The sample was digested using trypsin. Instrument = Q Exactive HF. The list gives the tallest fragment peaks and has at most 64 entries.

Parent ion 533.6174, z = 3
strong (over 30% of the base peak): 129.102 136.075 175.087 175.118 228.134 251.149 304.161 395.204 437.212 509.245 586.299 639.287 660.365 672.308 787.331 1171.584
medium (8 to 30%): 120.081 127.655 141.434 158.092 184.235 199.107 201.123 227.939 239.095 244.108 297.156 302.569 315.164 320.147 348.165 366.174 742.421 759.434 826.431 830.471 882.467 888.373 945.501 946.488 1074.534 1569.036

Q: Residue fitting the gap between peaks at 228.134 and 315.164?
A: The spacing comes out at 87.030. That corresponds to serine (S), residue mass 87.032.

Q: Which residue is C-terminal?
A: R, that is, arginine.

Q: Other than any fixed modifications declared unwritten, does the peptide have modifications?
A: No modifications to list.

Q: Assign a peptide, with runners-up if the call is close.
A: INSLPEDAVIKDER
How sure: very strong, 99%

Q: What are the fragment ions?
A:
304.161: y2
586.299: y10^2+
175.118: y1
1171.584: y10
660.365: y5
228.134: b2
945.501: y8
315.164: b3
297.156: b3-H2O
830.471: y7
759.434: y6
1074.534: y9
158.092: y1-NH3

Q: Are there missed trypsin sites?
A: Missed cleavages: 1; C-terminal to K11.

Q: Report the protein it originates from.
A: RCC1-like domain-containing protein (ASPBRDRAFT_112243, A0A1L9UYM6), residues 465 to 478.

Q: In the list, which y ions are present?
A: y1, y2, y5, y6, y7, y8, y9 and y10.

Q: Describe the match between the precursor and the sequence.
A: Calc. m/z 533.6177, error -0.5 ppm.